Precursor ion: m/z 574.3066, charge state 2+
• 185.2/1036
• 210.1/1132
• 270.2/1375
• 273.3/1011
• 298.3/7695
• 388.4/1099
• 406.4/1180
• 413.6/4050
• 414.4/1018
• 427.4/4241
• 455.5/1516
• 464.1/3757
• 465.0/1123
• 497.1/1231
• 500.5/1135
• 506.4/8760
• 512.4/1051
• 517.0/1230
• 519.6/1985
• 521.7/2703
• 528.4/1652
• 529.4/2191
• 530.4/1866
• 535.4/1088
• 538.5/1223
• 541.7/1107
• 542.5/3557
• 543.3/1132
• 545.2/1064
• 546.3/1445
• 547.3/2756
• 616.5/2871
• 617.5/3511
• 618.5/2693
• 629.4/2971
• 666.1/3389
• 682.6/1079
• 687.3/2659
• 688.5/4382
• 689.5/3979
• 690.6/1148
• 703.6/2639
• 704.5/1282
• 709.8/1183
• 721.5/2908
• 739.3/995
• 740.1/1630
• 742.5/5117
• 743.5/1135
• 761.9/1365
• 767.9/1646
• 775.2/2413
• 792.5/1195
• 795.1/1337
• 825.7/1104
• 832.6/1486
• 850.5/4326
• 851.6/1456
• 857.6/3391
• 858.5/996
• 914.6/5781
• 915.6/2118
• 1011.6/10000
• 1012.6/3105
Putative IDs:
#1 K(+8.01)PGDLSDELR(+10.01) - 99%
PTMs: a heavy SILAC label on K1 and a heavy SILAC label on R10; Molecular formula: C35[13C]12H80N8[15N]6O18; Theoretical neutral mass: 1146.6000 Da; Explained intensity: 47%; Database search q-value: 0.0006
Identified fragments:
m/z 185.2: y1 +R(+10.01)
m/z 298.3: y2 +L
m/z 427.4: y3 +E
m/z 542.5: y4 +D
m/z 629.4: y5 +S
m/z 742.5: y6 +L
m/z 857.6: y7 +D
m/z 914.6: y8 +G
m/z 1011.6: y9 +P
m/z 506.4: y9 2+
m/z 406.4: b4
m/z 721.5: b7 +LSD
m/z 850.5: b8 +E
m/z 273.3: b3-H2O
m/z 388.4: b4-H2O
m/z 543.3: y4 isotope
m/z 743.5: y6 isotope
m/z 851.6: b8 isotope
m/z 858.5: y7 isotope
m/z 915.6: y8 isotope
m/z 1012.6: y9 isotope

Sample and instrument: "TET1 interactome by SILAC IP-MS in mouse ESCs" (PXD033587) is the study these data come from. Taxon: Mus musculus. The sample: material: embryonic stem cells; silac mix: empty vector IP (light) vs Tet1 FLAG IP (heavy). The protein sample was treated with trypsin for digestion. Fragmentation: CID; instrument: LTQ Orbitrap Velos. Low-resolution MS/MS; allow 0.5 m/z on fragment masses.